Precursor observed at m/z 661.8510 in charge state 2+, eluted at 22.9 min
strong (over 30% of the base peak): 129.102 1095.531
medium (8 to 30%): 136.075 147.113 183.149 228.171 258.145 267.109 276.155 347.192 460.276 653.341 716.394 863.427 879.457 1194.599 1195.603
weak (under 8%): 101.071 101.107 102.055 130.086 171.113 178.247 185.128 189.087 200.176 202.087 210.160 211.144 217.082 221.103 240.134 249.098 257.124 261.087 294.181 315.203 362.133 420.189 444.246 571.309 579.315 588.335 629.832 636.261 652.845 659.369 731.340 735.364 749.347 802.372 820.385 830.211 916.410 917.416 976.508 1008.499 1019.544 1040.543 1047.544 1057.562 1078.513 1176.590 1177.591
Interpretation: KVSEYGAQLAEK (99%)
Modified residues: none
Chemical formula: C58H95N15O20
Theoretical neutral mass: 1321.6878 Da
Precursor mass error: -0.3 ppm
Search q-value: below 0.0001
Protein's organism: Prevotella intermedia
Peak annotations: 147.113 y1 | 276.155 y2 | 347.192 y3 | 460.276 y4 | 588.335 y5 | 659.369 y6 | 716.394 y7 | 879.457 y8 | 1008.499 y9 | 1095.531 y10 | 1194.599 y11 | 228.171 b2 | 315.203 b3 | 444.246 b4 | 735.364 b7 | 863.427 b8 | 976.508 b9 | 1047.544 b10 | 1176.590 b11 | 129.102 y1-H2O | 130.086 y1-NH3 | 258.145 y2-H2O | 571.309 y5-NH3 | 1078.513 y10-NH3 | 210.160 b2-H2O | 211.144 b2-NH3 | 101.107 a1 | 200.176 a2 | 652.845 precursor-H2O^2 | 653.341 precursor-NH3^2 | 185.128 internal-LA | 189.087 internal-SE-CO | 217.082 internal-SE | 257.124 internal-GAQ | 420.189 internal-YGAQ | 101.071 immonium Q | 102.055 immonium E | 136.075 immonium Y | 1177.591 b11 M+1 | 1195.603 y11 M+1

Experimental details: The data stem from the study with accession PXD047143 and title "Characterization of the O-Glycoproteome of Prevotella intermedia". Organism(s): Prevotella intermedia ATCC 25611 = DSM 20706. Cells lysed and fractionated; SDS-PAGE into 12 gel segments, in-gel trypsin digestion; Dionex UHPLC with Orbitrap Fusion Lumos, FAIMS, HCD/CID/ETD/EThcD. Sample conditions: strain: ATCC 25611. Proteolysis: trypsin. Tandem mass spectra were obtained on Orbitrap Fusion Lumos.